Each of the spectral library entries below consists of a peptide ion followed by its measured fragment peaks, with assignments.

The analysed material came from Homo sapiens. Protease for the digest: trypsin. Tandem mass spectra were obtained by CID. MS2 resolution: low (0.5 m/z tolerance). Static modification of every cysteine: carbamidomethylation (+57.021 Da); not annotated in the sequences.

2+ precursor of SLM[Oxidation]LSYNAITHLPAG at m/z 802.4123
(244.14 18%) [y3] (595.35 16%) [y6] (624.64 20%)
(681.10 21%) [b12^2] (702.56 33%) [y13^2] (708.29 18%) [y7]
(709.30 16%) (721.06 13%) (729.67 44%) [b13^2]
(751.15 15%) (756.22 35%) (762.54 12%)
(765.15 100%) [b14^2] (766.02 16%) (772.67 20%)
(776.09 14%) (779.33 11%) [y8] (780.41 12%)
(781.65 15%) (784.66 25%) (785.52 16%)
(787.66 12%) (790.95 17%) (791.96 12%)
(793.89 48%) [precursor-H2O^2] (846.82 13%) (893.48 17%) [y9]
(894.60 14%) (896.25 17%) (981.50 12%) [a9]
(990.44 31%) (1009.45 12%) [b9] (1033.12 12%)
(1056.53 16%) [y10] (1057.63 17%) (1143.62 16%) [y11]
(1144.64 19%) (1360.73 74%) [b12] (1361.72 86%)
(1362.74 17%)
Probability correct: 0.99

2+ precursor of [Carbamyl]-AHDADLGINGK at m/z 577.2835
(252.12 6%) [b2] (355.15 21%) (367.17 7%) [b3]
(419.35 7%) (438.13 6%) [b4] (454.24 6%)
(470.43 7%) (475.35 6%) (484.22 27%)
(486.47 6%) (488.29 13%) [y5] (502.24 9%)
(520.46 61%) [y10^2] (533.27 6%) (534.24 6%)
(538.40 10%) (546.56 16%) (547.34 13%)
(553.32 23%) [b5] (555.83 89%) (557.12 14%)
(559.27 34%) (560.30 25%) (561.45 6%)
(563.25 15%) (564.17 6%) (565.85 10%)
(568.49 100%) [precursor-H2O^2] (569.33 20%) (571.07 18%)
(601.37 17%) [y6] (716.43 8%) [y7] (723.34 7%) [b7]
(739.20 11%) (739.96 20%) (769.37 6%) [y8-H2O]
(787.46 20%) [y8] (836.41 6%) [b8] (902.49 27%) [y9]
(903.54 9%) [y9 M+1]
Probability correct: 0.85